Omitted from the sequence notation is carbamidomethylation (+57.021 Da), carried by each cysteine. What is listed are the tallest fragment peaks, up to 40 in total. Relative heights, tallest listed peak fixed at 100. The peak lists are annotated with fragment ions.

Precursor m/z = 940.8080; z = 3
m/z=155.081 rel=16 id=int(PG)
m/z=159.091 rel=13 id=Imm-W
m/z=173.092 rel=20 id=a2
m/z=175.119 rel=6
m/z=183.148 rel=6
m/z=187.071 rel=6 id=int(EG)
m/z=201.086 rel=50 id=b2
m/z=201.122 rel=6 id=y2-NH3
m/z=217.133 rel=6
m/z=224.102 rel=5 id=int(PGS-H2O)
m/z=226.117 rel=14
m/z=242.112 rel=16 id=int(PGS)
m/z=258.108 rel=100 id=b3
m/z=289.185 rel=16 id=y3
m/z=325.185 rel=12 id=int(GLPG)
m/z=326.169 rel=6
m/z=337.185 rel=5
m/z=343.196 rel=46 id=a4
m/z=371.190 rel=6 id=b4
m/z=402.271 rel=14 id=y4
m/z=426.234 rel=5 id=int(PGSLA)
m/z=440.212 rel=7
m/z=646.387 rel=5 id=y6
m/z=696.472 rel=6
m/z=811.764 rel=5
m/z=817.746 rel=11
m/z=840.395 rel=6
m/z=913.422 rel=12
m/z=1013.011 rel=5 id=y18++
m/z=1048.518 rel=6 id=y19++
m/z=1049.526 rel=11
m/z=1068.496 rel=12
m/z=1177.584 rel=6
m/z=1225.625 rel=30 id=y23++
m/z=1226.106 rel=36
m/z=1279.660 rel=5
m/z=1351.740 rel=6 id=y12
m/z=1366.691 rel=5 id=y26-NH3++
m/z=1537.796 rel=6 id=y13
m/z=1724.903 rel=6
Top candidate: AEGLPGSLAATEADWGKEYLDMIIAAK
Conf.: 0.90
Molecular formula: C126H198N30O41S; Precursor error: -1.1 ppm; Protein match: Gamma-glutamyl phosphate reductase (proA, Q5LRY6); Protein's organism: Ruegeria pomeroyi; Precursor neutral mass: 2819.402 Da; Order taken from the database: A1-E2, P5-L8, A10-D14, G16-D21, M22-I23, A25-K27

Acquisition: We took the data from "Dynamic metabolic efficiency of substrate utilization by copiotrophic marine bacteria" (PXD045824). The study's record names Alteromonas macleodii and Ruegeria pomeroyi DSS-3. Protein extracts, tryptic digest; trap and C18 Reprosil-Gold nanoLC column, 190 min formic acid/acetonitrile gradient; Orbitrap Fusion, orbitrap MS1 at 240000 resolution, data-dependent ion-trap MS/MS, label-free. The sample: strain: DSS-3; material: cells; medium: acetate. Proteins were subjected to digestion with trypsin. Spectra from Orbitrap Fusion.